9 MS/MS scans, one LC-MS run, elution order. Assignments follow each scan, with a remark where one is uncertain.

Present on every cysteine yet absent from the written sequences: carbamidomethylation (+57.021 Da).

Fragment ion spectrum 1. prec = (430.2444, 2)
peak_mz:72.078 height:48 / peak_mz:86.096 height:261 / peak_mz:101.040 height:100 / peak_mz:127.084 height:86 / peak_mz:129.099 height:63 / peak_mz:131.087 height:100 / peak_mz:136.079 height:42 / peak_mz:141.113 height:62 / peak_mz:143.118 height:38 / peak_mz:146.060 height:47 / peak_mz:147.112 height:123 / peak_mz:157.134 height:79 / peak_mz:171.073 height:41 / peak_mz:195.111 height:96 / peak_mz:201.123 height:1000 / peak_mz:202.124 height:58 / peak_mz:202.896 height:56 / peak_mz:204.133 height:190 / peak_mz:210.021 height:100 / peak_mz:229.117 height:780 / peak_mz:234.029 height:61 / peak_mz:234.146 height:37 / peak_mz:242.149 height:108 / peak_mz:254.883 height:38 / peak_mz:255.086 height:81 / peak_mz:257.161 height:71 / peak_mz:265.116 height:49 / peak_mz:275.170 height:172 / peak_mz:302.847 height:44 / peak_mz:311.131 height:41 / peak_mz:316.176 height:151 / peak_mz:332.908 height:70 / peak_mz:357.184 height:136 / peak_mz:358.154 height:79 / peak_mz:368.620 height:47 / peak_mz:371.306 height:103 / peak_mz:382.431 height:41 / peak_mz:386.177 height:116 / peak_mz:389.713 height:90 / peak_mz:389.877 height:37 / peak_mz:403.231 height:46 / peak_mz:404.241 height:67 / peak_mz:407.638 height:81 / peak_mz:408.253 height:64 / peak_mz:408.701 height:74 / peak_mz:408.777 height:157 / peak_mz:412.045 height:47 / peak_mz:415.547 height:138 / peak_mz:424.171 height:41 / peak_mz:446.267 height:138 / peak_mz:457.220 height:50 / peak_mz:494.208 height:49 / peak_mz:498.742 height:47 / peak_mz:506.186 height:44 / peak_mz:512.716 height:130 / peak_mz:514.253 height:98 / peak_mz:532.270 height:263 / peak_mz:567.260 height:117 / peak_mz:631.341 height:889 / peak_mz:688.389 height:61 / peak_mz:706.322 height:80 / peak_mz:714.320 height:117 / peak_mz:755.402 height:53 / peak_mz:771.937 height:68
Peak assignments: none
Top candidate: no confident match

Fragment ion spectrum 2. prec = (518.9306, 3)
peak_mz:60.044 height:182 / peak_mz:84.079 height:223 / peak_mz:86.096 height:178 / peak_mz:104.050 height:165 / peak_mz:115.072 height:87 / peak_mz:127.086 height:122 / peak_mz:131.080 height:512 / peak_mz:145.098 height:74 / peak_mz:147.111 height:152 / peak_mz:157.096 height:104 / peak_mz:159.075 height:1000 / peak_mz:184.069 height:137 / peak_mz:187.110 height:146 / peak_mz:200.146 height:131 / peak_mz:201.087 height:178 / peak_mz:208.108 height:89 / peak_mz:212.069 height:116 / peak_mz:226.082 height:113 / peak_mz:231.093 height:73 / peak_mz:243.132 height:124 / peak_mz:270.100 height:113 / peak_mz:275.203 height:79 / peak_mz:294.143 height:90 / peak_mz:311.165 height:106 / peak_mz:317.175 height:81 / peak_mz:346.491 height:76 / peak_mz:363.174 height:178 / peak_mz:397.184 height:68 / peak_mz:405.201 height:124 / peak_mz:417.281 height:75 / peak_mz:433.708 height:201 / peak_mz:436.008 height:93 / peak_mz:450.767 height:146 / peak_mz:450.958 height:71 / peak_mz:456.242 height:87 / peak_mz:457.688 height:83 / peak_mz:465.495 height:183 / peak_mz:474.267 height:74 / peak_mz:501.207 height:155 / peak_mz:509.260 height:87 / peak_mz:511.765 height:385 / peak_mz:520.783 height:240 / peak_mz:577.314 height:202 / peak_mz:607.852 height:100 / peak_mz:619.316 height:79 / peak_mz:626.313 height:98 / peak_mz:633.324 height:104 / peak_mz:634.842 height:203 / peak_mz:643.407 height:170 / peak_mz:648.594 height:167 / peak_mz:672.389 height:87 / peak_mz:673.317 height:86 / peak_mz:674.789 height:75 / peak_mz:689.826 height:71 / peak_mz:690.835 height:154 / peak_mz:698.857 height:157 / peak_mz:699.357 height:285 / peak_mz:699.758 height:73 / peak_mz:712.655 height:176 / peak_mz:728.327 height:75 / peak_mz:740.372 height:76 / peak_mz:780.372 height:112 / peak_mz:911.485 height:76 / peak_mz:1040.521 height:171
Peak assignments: none
Top candidate: unidentified

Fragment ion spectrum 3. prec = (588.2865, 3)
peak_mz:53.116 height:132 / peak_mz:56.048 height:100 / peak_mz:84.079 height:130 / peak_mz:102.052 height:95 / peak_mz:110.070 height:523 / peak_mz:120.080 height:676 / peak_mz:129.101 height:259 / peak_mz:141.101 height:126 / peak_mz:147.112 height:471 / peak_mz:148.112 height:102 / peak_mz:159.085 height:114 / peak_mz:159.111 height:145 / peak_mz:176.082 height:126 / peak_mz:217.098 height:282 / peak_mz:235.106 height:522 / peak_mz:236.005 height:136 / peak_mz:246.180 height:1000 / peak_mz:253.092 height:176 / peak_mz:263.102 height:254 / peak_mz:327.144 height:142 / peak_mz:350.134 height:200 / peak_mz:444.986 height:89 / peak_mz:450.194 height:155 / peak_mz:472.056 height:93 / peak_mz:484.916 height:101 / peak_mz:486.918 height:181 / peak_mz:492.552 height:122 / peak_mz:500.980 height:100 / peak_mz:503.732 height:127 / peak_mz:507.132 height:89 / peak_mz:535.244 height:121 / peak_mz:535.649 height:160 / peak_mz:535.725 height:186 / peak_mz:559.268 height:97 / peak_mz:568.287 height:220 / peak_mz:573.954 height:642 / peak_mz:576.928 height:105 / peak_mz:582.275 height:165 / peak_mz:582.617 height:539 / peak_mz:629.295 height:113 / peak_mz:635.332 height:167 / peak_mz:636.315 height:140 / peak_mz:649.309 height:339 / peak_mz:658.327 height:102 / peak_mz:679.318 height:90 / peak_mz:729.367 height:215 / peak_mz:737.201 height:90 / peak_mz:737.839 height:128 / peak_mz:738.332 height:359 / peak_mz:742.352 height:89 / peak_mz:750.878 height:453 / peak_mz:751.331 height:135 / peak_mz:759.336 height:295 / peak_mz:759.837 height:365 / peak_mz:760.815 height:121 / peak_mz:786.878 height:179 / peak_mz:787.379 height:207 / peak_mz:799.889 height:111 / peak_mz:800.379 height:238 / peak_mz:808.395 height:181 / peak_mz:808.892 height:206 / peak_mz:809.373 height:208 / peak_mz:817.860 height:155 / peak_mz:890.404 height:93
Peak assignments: none
Top candidate: no reliable match

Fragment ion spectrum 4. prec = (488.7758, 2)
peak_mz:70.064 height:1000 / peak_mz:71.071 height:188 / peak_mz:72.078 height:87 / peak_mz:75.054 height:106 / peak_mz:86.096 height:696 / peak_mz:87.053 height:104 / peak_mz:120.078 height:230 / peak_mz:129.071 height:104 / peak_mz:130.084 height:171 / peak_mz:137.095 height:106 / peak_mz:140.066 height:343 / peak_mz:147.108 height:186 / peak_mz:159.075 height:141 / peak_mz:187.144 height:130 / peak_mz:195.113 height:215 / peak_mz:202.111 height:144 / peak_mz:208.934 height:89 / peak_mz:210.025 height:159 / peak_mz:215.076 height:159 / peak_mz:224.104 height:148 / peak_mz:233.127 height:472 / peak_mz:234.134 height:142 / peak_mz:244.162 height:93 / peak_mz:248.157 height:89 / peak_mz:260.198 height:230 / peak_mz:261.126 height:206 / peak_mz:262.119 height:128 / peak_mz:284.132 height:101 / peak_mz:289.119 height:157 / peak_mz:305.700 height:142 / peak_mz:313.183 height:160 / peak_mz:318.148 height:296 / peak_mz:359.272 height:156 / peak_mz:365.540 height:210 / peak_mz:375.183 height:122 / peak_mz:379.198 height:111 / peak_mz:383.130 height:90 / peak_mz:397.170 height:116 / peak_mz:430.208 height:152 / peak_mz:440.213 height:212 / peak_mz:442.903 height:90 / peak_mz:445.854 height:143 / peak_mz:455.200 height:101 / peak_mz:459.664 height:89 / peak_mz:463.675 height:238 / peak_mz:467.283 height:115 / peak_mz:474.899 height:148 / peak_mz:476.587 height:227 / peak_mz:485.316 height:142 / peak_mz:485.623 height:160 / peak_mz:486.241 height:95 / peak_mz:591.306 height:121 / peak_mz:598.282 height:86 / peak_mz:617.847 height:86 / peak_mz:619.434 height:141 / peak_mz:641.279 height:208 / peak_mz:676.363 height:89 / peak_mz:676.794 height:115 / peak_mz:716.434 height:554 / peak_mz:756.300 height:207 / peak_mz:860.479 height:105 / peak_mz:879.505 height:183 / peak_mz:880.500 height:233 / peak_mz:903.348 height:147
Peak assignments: none
Top candidate: unassigned

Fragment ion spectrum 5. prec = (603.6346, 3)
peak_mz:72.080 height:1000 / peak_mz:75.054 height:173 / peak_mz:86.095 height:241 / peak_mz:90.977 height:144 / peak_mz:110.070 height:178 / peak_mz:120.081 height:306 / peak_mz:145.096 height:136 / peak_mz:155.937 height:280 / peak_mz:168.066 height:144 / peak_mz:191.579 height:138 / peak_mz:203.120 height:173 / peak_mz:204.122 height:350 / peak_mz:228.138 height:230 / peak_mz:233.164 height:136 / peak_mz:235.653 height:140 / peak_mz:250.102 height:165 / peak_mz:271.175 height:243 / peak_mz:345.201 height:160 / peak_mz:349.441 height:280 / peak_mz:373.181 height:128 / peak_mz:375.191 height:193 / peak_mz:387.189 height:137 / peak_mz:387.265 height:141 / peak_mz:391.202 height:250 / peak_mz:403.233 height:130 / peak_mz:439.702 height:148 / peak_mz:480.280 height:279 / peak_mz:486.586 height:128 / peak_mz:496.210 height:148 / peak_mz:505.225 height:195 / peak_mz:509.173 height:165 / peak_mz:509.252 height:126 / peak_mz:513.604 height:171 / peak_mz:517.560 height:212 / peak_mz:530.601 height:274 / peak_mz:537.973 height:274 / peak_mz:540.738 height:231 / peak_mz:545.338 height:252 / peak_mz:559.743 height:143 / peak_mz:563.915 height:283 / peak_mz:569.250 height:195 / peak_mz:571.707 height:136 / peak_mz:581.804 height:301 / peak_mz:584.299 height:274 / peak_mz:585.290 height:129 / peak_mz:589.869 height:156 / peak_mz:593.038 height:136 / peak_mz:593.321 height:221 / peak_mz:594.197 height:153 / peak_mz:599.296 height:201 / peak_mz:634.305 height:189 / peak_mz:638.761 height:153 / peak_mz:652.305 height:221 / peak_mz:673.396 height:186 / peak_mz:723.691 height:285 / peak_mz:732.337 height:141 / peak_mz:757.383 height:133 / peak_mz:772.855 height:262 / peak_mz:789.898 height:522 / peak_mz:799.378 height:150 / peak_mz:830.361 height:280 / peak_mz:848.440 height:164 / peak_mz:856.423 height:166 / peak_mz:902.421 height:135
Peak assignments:
387.265	y3 +VLR
545.338	y5 +GT
673.396	y7 +AG
789.898	y14++
271.175	y2-NH3
235.653	y4-H2O++
559.743	b9-H2O++
203.120	a2
72.080	Imm-V
86.095	Imm-L/I
110.070	Imm-H
120.081	Imm-F
Top candidate: VMLYHQGCFAGGTVLR (prob. 90%)
Chemical formula: C80H125N23O21S2; Backbone bonds with an ion: 4 of 15

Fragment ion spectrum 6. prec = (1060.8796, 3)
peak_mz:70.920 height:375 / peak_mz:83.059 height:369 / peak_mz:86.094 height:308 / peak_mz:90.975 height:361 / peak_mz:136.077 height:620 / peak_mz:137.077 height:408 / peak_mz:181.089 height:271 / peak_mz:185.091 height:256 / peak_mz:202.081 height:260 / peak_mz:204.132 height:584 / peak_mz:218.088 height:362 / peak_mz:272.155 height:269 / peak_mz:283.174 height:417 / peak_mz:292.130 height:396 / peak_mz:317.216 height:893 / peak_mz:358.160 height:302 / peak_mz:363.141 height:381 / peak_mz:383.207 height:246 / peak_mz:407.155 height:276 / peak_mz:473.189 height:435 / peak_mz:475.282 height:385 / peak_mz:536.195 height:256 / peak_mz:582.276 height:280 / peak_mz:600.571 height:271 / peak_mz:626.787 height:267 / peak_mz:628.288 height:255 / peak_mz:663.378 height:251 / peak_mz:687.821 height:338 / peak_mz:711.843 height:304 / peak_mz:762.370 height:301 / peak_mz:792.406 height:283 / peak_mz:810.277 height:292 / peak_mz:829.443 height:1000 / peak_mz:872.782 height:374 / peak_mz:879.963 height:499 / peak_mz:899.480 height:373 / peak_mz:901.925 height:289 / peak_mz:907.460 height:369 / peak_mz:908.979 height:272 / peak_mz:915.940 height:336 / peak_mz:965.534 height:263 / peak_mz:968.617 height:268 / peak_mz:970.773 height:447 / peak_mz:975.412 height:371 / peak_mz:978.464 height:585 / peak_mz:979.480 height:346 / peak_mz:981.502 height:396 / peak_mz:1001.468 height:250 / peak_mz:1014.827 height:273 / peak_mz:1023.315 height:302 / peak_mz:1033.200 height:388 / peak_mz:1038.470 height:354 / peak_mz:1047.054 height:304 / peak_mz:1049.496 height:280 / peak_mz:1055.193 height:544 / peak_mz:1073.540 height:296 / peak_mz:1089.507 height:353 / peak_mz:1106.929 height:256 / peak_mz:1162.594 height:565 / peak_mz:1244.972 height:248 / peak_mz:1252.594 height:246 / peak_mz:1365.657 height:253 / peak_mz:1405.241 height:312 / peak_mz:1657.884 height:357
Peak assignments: none
Top candidate: not identified

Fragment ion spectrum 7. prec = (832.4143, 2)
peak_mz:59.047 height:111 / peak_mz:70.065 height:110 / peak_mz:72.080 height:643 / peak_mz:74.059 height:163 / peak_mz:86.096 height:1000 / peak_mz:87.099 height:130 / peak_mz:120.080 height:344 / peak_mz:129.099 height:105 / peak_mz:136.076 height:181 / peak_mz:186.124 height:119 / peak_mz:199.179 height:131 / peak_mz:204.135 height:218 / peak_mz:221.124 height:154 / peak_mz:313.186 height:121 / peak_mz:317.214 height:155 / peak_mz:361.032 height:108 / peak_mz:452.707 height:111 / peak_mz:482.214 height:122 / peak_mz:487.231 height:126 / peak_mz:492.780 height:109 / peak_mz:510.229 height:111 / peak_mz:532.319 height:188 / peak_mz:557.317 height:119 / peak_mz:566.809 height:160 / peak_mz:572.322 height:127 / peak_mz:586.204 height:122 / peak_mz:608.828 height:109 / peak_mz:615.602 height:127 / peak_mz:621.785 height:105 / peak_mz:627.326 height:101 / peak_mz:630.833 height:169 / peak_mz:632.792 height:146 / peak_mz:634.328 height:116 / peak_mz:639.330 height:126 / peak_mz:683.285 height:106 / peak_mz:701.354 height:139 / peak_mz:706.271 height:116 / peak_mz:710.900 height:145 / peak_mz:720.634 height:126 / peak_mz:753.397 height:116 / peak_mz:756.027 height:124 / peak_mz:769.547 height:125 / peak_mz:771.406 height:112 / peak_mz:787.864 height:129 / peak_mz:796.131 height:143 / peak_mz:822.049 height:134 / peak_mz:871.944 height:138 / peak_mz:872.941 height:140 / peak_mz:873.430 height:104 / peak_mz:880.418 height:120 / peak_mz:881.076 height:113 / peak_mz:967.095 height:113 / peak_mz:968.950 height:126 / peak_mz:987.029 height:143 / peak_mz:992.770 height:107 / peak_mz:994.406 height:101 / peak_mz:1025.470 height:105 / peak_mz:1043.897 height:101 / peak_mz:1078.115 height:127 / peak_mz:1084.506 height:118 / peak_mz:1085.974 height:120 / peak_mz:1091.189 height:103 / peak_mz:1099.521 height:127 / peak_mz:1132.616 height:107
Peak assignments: none
Top candidate: no reliable match

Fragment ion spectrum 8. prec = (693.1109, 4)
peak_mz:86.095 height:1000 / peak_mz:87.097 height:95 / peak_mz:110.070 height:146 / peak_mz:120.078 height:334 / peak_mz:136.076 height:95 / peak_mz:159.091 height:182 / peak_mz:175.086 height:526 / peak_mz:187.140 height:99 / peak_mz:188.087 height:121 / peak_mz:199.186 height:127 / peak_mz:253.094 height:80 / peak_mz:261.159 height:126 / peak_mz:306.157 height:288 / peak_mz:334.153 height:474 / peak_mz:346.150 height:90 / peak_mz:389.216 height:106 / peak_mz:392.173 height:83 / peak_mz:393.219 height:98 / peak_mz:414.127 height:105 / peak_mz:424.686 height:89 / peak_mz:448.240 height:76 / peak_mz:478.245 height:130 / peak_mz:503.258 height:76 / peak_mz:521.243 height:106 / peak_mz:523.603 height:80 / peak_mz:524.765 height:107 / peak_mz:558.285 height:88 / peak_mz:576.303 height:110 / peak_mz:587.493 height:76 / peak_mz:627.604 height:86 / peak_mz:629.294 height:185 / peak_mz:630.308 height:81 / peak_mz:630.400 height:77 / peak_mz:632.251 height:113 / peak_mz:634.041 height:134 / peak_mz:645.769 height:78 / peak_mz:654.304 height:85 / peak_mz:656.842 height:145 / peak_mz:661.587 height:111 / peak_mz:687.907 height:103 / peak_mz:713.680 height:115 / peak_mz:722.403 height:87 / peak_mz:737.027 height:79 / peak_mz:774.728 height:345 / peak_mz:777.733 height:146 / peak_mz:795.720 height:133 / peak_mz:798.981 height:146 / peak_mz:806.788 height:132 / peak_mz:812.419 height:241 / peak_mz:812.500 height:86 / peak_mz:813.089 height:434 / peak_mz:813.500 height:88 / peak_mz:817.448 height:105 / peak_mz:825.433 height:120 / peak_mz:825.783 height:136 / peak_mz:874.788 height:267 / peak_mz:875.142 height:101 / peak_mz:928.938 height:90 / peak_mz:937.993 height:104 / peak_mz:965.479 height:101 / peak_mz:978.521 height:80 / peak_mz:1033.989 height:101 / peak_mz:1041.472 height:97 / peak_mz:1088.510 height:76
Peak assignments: none
Top candidate: no confident match

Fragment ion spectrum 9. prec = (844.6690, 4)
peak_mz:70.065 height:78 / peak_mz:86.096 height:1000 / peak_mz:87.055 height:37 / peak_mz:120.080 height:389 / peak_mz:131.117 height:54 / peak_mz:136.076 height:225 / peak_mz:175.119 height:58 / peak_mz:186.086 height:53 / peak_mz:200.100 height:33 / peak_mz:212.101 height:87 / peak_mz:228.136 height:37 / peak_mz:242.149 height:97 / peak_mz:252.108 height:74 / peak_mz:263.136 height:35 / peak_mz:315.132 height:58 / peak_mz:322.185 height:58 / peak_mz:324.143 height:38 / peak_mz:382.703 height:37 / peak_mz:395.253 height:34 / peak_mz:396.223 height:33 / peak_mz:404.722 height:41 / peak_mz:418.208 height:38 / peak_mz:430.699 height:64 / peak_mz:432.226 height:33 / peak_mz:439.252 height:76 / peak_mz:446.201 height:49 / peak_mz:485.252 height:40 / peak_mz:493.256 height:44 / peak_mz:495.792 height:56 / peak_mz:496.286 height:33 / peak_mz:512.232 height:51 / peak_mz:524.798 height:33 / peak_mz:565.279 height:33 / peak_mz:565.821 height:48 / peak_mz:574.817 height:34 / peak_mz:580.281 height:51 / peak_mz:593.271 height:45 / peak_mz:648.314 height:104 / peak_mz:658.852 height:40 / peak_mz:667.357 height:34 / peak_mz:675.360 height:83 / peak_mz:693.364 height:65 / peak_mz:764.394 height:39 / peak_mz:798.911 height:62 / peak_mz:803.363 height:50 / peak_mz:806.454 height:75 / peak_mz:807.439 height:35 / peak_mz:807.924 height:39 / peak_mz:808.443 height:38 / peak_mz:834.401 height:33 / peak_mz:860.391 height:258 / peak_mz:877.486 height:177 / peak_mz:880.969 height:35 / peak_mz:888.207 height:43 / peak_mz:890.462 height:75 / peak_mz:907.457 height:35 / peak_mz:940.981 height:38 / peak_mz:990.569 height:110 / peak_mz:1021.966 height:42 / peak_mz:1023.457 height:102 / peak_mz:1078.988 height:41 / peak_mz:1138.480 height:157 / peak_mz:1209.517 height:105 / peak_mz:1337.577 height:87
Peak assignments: none
Top candidate: not identified

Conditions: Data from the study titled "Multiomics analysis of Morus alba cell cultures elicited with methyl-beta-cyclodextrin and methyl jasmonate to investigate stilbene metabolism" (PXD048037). Sample from Morus alba. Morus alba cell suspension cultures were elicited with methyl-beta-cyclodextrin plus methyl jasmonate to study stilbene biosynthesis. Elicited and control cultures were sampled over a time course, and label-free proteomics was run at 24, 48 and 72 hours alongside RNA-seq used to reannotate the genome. The sample: material: suspension culture cells; extract: total protein, phenol extraction, tryptic digest. Enzymatic digestion was performed using trypsin. Note that the data were acquired on 6550 iFunnel Q-TOF LC/MS with CID fragmentation.